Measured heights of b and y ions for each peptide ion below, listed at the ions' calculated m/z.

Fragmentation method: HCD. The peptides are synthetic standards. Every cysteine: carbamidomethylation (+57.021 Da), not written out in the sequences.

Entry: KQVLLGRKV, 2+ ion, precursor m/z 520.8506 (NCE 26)
1) 257.161 -> I=18 (b_2)
2) 356.229 -> I=24 (b_3)
3) 456.803 -> I=47 (y_8^2)
4) 459.304 -> I=25 (y_4)
5) 462.311 -> I=27 (b_8^2)
6) 572.388 -> I=27 (y_5)
7) 685.472 -> I=54 (y_6)
8) 784.540 -> I=100 (y_7)
9) 912.599 -> I=57 (y_8)

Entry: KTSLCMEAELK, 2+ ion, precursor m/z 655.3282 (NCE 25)
1) 147.113 -> I=37 (y_1)
2) 230.150 -> I=18 (b_2)
3) 260.197 -> I=81 (y_2)
4) 317.182 -> I=4 (b_3)
5) 389.239 -> I=7 (y_3)
6) 430.266 -> I=9 (b_4)
7) 460.277 -> I=20 (y_4)
8) 461.212 -> I=2 (b_8^2)
9) 497.241 -> I=2 (y_8^2)
10) 525.733 -> I=4 (b_9^2)
11) 582.275 -> I=4 (b_10^2)
12) 589.319 -> I=7 (y_5)
13) 590.297 -> I=4 (b_5)
14) 591.281 -> I=4 (y_10^2)
15) 720.360 -> I=13 (y_6)
16) 721.337 -> I=4 (b_6)
17) 850.380 -> I=17 (b_7)
18) 880.390 -> I=31 (y_7)
19) 921.417 -> I=10 (b_8)
20) 993.474 -> I=19 (y_8)
21) 1050.459 -> I=88 (b_9)
22) 1080.506 -> I=81 (y_9)
23) 1163.543 -> I=50 (b_10)
24) 1181.554 -> I=100 (y_10)

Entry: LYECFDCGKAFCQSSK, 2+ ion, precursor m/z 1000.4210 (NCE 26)
1) 147.113 -> I=5 (y_1)
2) 234.145 -> I=16 (y_2)
3) 277.155 -> I=16 (b_2)
4) 321.177 -> I=19 (y_3)
5) 406.197 -> I=9 (b_3)
6) 449.235 -> I=9 (y_4)
7) 609.266 -> I=34 (y_5)
8) 756.334 -> I=23 (y_6)
9) 797.826 -> I=63 (y_13^2)
10) 827.372 -> I=30 (y_7)
11) 828.323 -> I=25 (b_6)
12) 862.347 -> I=100 (y_14^2)
13) 943.879 -> I=38 (y_15^2)
14) 1012.488 -> I=21 (y_9)
15) 1172.519 -> I=39 (y_10)
16) 1244.507 -> I=15 (b_10)
17) 1287.546 -> I=23 (y_11)
18) 1391.576 -> I=7 (b_11)
19) 1434.614 -> I=8 (y_12)

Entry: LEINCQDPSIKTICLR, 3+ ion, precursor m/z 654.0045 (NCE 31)
1) 175.119 -> I=6 (y_1)
2) 243.134 -> I=81 (b_2)
3) 288.203 -> I=3 (y_2)
4) 356.218 -> I=5 (b_3)
5) 395.734 -> I=4 (y_6^2)
6) 448.234 -> I=11 (y_3)
7) 452.276 -> I=3 (y_7^2)
8) 470.261 -> I=2 (b_4)
9) 495.792 -> I=5 (y_8^2)
10) 544.318 -> I=100 (y_9^2)
11) 561.318 -> I=8 (y_4)
12) 601.832 -> I=12 (y_10^2)
13) 630.292 -> I=2 (b_5)
14) 662.365 -> I=26 (y_5)
15) 665.861 -> I=13 (y_11^2)
16) 745.876 -> I=53 (y_12^2)
17) 790.460 -> I=20 (y_6)
18) 802.898 -> I=86 (y_13^2)
19) 859.440 -> I=73 (y_14^2)
20) 873.377 -> I=4 (b_7)
21) 903.544 -> I=5 (y_7)
22) 923.961 -> I=15 (y_15^2)
23) 990.576 -> I=3 (y_8)
24) 1087.629 -> I=42 (y_9)
25) 1202.656 -> I=9 (y_10)
26) 1330.715 -> I=3 (y_11)
27) 1490.745 -> I=1 (y_12)

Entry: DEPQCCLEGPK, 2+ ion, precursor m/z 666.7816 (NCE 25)
1) 147.113 -> I=1 (y_1)
2) 244.166 -> I=1 (y_2)
3) 245.077 -> I=4 (b_2)
4) 301.187 -> I=3 (y_3)
5) 342.130 -> I=1 (b_3)
6) 430.230 -> I=1 (y_4)
7) 432.191 -> I=1 (y_7^2)
8) 470.188 -> I=1 (b_4)
9) 496.220 -> I=1 (y_8^2)
10) 543.314 -> I=1 (y_5)
11) 544.747 -> I=100 (y_9^2)
12) 609.268 -> I=1 (y_10^2)
13) 630.219 -> I=1 (b_5)
14) 703.344 -> I=2 (y_6)
15) 863.375 -> I=7 (y_7)
16) 991.434 -> I=2 (y_8)
17) 1032.376 -> I=1 (b_8)
18) 1088.486 -> I=9 (y_9)

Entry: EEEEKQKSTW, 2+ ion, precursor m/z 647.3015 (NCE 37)
1) 205.097 -> I=100 (y_1)
2) 259.092 -> I=60 (b_2)
3) 306.145 -> I=62 (y_2)
4) 388.135 -> I=13 (b_3)
5) 389.216 -> I=3 (y_6^2)
6) 393.177 -> I=6 (y_3)
7) 517.178 -> I=6 (b_4)
8) 518.259 -> I=9 (y_8^2)
9) 521.272 -> I=37 (y_4)
10) 545.257 -> I=6 (b_9^2)
11) 582.780 -> I=5 (y_9^2)
12) 645.273 -> I=7 (b_5)
13) 649.330 -> I=18 (y_5)
14) 773.331 -> I=18 (b_6)
15) 777.425 -> I=34 (y_6)
16) 901.426 -> I=6 (b_7)
17) 906.468 -> I=15 (y_7)
18) 988.458 -> I=5 (b_8)
19) 1035.510 -> I=17 (y_8)
20) 1089.506 -> I=4 (b_9)
21) 1164.553 -> I=3 (y_9)